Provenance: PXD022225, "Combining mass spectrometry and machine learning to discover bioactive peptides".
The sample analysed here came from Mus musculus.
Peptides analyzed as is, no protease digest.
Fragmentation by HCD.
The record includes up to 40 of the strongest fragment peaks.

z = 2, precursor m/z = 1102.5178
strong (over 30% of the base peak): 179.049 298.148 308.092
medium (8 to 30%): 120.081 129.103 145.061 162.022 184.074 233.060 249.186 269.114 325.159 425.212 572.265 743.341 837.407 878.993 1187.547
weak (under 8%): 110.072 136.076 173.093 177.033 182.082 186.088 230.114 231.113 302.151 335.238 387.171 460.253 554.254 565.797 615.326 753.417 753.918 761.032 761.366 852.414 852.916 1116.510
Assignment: GQYVHTGSSGAAATQSLFTASY
Reliability: 90%
Calculated monoisotopic mass: 2203.0182 Da
Backbone bonds with an ion: 5 of 21
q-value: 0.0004
Protein: Fructose-bisphosphate aldolase B (Aldob, Q91Y97)
Location: 341-362
Organism: Mus musculus
Measured neutral mass: 2203.021 Da
Residues the ladder does not order: G1-Q2, Y3-A12, T14-A20
Assignments:
immonium F 120.081
y2 269.114
b13 1187.547
immonium Y 136.076
y1 182.082
b2 186.088
b12 1116.510
immonium H 110.072